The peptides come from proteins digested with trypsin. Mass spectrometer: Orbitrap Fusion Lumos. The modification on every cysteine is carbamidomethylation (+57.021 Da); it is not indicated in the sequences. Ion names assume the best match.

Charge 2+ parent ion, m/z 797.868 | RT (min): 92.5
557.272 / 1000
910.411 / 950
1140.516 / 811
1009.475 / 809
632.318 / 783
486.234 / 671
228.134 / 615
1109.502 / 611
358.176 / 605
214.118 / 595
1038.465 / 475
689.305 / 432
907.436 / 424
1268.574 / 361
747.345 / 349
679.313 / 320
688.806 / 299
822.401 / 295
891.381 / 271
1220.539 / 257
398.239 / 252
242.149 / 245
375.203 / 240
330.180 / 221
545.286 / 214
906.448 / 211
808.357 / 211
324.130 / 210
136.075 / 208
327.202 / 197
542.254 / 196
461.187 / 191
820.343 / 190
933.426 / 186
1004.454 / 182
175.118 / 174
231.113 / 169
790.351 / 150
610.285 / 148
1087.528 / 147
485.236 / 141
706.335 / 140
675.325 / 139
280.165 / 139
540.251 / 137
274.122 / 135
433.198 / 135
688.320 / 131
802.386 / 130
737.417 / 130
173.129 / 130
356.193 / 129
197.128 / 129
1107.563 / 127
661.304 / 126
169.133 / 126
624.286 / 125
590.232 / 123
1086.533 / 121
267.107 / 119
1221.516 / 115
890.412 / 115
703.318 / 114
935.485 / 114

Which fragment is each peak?
231.113 a2+, 324.130 internal-EHG, 330.180 a3+, 358.176 b3+, 375.203 internal-FVQ, 461.187 internal-EHGH, 485.236 y4+, 486.234 b4+, 540.251 b5-NH3+, 542.254 y5+, 557.272 b5+, 610.285 y11-H2O++, 624.286 b11++, 661.304 y6-H2O+, 679.313 y6+, 688.320 b6+, 688.806 b12++, 689.305 b12++ isotope, 790.351 y7-H2O+, 808.357 y7+, 907.436 y8+, 1038.465 y9+, 1109.502 y10+, 1220.539 y11-NH3+

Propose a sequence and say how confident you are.
[Gln->pyro-Glu]-QFVQAMVEHGHELS - firm, 99%

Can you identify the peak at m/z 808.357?
m/z 808.357 represents y7+, namely the last 7 residues (EHGHELS), charge 1+.